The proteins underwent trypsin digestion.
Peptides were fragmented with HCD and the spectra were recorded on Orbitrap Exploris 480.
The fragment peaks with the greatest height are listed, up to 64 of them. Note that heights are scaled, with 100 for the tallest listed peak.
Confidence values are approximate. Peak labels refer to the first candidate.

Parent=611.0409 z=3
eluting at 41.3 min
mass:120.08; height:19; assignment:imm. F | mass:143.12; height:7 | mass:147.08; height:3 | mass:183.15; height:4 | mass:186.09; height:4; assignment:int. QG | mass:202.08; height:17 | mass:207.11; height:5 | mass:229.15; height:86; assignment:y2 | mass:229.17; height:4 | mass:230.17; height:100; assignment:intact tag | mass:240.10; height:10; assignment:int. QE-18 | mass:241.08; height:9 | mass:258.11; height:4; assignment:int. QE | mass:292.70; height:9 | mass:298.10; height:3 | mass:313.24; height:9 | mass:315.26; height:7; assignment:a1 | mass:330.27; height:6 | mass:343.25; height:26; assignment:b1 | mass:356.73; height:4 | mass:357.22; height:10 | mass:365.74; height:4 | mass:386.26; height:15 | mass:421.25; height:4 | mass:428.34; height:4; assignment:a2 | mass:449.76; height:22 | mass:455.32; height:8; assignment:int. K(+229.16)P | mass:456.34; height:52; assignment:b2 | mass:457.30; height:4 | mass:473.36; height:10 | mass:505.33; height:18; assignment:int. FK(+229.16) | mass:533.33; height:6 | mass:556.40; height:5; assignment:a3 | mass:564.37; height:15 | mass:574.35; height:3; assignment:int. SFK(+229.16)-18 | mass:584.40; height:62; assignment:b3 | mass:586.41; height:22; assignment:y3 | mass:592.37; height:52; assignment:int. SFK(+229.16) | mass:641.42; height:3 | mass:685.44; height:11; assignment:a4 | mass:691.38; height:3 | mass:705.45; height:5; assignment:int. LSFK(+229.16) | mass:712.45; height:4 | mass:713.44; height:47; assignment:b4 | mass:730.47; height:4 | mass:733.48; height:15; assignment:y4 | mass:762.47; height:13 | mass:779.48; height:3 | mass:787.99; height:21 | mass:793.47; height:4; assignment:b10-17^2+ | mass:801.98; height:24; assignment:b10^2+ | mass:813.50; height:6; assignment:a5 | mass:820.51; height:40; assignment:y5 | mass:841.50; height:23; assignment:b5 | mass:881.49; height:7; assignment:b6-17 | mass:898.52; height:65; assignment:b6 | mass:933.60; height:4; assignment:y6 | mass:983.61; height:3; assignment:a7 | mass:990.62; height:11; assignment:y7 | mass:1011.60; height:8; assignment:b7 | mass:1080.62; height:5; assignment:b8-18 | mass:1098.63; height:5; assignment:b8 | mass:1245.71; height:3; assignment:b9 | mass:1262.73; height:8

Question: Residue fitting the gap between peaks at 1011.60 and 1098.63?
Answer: Observed 87.03, residue mass 87.03, matched to serine (S).

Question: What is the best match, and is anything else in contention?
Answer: (+229.16)-LLQEQGLSFK(+229.16)PI [very strong]